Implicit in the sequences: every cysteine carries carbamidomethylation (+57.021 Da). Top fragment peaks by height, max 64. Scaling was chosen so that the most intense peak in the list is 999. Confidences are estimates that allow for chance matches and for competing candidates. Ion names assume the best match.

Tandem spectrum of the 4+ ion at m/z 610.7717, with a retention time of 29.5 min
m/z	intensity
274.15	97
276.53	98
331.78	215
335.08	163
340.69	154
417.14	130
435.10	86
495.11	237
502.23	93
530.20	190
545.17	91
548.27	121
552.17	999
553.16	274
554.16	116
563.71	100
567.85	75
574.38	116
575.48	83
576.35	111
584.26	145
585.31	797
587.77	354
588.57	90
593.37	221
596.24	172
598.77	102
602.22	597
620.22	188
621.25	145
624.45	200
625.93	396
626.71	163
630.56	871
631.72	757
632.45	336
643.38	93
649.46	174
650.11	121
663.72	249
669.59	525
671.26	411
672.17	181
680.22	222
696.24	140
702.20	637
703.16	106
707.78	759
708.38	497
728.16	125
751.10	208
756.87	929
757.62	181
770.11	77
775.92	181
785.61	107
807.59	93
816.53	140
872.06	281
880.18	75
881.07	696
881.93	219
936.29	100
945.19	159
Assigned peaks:
| m/z | ion |
|---|---|
| 335.08 | y2 |
| 417.14 | b4-H2O |
| 435.10 | b4 |
| 495.11 | y3 |
| 530.20 | b5-H2O |
| 548.27 | b5 |
| 552.17 | y4 |
| 553.16 | y4 13C |
| 574.38 | y10++ |
| 587.77 | b16+++ |
| 630.56 | b17+++ |
| 669.59 | y17+++ |
| 680.22 | y5 |
| 707.78 | y18+++ |
| 756.87 | y19+++ |
| 816.53 | b15++ |
| 880.18 | y7 |
| 881.07 | b16++ |
| 945.19 | b17++ |
Candidate sequences:
1) N(deam)GFDIPTLCHHPGLAEQGCCR (confidence 95%)
Modified residues: deamidation on N1
Chemical formula: C101H154N32O33S3
Theoretical neutral mass: 2439.0518 Da
Backbone bonds with an ion: 11 of 20
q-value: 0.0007

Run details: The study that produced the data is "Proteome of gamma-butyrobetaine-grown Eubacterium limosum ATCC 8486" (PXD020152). Source species: Eubacterium limosum. The sample: strain: ATCC 8486; genome: CP019962.1; material: cells; treatment: gamma-butyrobetaine as growth substrate; dose: 50 mM; medium: defined anaerobic low salt medium. Digestion was done with trypsin. The instrument in this experiment was Orbitrap Fusion. Fragment tolerance: 0.5 m/z.